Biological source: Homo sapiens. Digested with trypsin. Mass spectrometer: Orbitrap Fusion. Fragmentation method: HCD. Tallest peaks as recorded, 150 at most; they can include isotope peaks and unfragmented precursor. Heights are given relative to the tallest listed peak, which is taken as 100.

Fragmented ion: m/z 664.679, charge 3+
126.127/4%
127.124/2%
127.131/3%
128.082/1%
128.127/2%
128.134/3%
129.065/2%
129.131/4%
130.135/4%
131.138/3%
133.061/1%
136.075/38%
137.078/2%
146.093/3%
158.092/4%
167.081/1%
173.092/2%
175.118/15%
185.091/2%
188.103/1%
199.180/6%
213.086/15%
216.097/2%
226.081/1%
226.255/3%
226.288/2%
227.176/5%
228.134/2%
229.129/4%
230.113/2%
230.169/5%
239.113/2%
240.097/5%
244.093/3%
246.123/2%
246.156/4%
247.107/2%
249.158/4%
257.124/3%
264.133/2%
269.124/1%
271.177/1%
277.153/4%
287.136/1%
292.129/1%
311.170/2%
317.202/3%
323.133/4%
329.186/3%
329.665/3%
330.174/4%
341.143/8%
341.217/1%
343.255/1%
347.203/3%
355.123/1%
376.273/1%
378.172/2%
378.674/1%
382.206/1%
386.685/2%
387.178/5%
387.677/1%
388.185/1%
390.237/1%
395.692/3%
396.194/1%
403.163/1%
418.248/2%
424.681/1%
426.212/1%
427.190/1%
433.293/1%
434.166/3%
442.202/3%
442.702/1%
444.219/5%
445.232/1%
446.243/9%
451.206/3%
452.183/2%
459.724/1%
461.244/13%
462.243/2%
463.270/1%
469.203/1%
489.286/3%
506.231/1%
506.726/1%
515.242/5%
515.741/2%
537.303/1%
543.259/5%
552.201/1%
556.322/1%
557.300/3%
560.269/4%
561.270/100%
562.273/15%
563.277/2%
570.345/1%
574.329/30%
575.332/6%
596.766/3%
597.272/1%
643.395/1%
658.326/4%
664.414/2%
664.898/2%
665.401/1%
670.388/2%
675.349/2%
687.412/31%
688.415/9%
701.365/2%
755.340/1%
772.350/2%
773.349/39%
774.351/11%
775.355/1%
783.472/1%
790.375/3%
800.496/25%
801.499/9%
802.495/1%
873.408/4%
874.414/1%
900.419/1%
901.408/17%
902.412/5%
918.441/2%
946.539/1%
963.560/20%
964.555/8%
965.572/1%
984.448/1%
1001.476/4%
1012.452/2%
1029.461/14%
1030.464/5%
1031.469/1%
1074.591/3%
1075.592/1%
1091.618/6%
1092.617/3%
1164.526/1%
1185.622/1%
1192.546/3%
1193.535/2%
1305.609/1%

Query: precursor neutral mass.
Multiplying (m/z − 1.00728) by 3 gives a neutral mass of 1991.015 Da.

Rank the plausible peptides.
- (+229.16)-SEDPDQQYLILNTAR | very strong, 99%

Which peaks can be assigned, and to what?
126.127 is reporter ion; 127.124 is reporter ion; 127.131 is reporter ion; 128.127 is reporter ion; 128.134 is reporter ion; 129.131 is reporter ion; 130.135 is reporter ion; 131.138 is reporter ion; 136.075 is imm. Y; 137.078 is imm. Y iso1; 158.092 is y1-NH3; 173.092 is internal TA; 175.118 is y1; 185.091 is internal DP-CO; 188.103 is internal NT-CO; 199.180 is internal LI-CO; 213.086 is internal DP; 216.097 is internal NT; 227.176 is internal LI; 228.134 is internal LN; 229.129 is y2-NH3; 230.169 is cleaved tag; 244.093 is internal DQ; 246.156 is y2; 249.158 is internal YL-CO; 257.124 is internal QQ; 264.133 is internal QY-CO; 269.124 is internal NTA-H2O; 277.153 is internal YL; 287.136 is internal NTA; 292.129 is internal QY; 317.202 is b1; 330.174 is y3-NH3; 341.143 is internal PDQ; 341.217 is internal ILN; 347.203 is y3; 390.237 is internal YLI; 418.248 is a2; 444.219 is y4-NH3; 446.243 is b2; 461.244 is y4; 462.243 is y4 iso1; 469.203 is internal PDQQ; 537.303 is y9-H2O++; 543.259 is b3-H2O; 556.322 is y5-H2O; 557.300 is y5-NH3; 561.270 is b3; 562.273 is b3 iso1; 563.277 is b3 iso2; 574.329 is y5; 575.332 is y5 iso1; 658.326 is b4; 670.388 is y6-NH3; 687.412 is y6; 688.415 is y6 iso1; 755.340 is b5-H2O; 773.349 is b5; 774.351 is b5 iso1; 775.355 is b5 iso2; 783.472 is y7-NH3; 800.496 is y7; 801.499 is y7 iso1; 873.408 is a6; 874.414 is a6 iso1; 901.408 is b6; 902.412 is b6 iso1; 946.539 is y8-NH3; 963.560 is y8; 1001.476 is a7; 1029.461 is b7; 1030.464 is b7 iso1; 1031.469 is b7 iso2; 1074.591 is y9-NH3; 1075.592 is y9-NH3 iso1; 1091.618 is y9; 1092.617 is y9 iso1; 1305.609 is b9

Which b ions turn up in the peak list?
b1, b2, b3, b4, b5, b6, b7 and b9.

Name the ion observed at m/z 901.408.
The peak at m/z 901.408 is the ion b6, which here means the first 6 residues (SEDPDQ), charge 1+.